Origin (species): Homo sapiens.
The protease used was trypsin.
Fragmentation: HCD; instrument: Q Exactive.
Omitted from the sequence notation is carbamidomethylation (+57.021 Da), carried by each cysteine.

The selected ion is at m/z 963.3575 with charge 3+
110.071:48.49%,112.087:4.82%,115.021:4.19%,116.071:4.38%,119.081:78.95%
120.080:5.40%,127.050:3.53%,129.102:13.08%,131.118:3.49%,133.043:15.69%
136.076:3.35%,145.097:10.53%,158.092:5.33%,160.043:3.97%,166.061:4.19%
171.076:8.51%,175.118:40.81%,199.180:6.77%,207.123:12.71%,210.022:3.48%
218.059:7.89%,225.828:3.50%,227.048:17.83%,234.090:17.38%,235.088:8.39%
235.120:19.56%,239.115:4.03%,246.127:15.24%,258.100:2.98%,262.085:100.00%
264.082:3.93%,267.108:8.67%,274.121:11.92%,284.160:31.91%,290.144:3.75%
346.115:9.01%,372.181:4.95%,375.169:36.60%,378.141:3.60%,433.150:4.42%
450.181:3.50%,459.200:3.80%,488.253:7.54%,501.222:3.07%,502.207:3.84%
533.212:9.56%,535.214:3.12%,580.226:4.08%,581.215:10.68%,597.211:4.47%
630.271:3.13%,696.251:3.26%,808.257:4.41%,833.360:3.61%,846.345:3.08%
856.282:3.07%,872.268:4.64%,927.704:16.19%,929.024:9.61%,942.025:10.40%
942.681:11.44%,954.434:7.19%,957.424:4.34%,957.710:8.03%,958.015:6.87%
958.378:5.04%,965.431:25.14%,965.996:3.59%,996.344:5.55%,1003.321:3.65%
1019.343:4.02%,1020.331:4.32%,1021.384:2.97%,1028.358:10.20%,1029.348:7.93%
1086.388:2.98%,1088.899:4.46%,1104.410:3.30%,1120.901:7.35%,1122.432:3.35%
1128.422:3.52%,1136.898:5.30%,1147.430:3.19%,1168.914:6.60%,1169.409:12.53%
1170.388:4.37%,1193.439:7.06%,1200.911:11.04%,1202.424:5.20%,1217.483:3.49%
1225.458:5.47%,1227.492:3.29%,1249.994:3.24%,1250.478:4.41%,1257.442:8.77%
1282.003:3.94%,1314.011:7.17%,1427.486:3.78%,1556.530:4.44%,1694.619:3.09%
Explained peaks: 175.118 [y1 +R], 290.144 [y2 +D], 450.181 [y3 +C], 597.211 [y4 +M(+15.99)], 872.268 [y6 +CD], 1019.343 [y7 +F], 1028.358 [y15++], 1120.901 [y17++ +GQ], 1200.911 [y18++ +C], 1257.442 [y19++ +I], 262.085 [b2 +TC], 375.169 [b3 +I], 488.253 [b4 +I], 833.360 [b7 +CGQ], 158.092 [y1-NH3], 433.150 [y3-NH3], 533.212 [y4-CH4SO], 1088.899 [y17-CH4SO++], 1168.914 [y18-CH4SO++], 1225.458 [y19-CH4SO++], 630.271 [b5-H2O], 234.090 [a2], 942.025 [prec-CH4SO+++], 346.115 [int CGQ], 459.200 [int ICGQ], 501.222 [int PHHE], 110.071 [imm(H)], 112.087 [imm(R-NH3)], 120.080 [imm(F)], 133.043 [imm(C(cam))], 1169.409 [y18-CH4SO++ iso1]
Peptide matches:
1) TCIICGQPHHEEEMM(+15.99)FCDM(+15.99)CDR 45%
2) TCIICGQPHHEEEM(+15.99)MFCDM(+15.99)CDR 45%
3) TCIICGQPHHEEEM(+15.99)M(+15.99)FCDMCDR 10%
Same sequence; the site is what is uncertain.
Protein: PHD finger protein 10 (PHF10, Q8WUB8)
Observed mass: 2887.051 Da